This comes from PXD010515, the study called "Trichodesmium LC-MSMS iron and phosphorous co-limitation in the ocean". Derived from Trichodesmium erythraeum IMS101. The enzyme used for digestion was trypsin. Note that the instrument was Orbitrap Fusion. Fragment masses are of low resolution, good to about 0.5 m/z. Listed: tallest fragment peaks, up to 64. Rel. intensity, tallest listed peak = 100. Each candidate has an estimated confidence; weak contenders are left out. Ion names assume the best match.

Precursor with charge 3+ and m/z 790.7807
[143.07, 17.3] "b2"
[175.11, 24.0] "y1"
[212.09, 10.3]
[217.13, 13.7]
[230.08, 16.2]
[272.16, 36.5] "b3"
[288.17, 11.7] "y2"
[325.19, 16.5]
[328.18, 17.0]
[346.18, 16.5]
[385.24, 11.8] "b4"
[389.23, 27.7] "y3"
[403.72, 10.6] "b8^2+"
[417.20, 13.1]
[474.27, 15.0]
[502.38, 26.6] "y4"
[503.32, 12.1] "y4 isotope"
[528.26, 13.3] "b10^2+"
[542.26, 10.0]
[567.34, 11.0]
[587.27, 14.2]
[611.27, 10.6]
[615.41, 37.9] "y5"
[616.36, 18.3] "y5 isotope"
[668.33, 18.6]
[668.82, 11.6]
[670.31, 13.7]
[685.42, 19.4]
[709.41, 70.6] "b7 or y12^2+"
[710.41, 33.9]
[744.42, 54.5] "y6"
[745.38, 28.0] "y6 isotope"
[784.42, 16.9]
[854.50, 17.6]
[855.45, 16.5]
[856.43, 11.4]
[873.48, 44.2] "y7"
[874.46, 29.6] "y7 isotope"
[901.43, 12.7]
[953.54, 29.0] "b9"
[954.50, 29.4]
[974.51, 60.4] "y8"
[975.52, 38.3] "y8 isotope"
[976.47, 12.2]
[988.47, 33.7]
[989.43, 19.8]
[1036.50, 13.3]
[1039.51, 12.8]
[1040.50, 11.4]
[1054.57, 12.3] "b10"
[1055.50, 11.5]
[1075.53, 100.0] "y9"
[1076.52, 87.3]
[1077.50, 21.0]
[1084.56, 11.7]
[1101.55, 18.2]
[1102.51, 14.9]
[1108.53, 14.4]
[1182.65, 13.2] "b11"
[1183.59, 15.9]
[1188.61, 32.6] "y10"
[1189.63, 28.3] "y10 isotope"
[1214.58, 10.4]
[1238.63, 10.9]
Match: AAELKPVPFTQLTTEEILTLR
How sure: almost certain
PTMs: none
Elemental formula: C108H180N26O33
Explained intensity: 54%
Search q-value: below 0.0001
Observed mass: 2369.320 Da
Order not shown by the fragments: K5-P8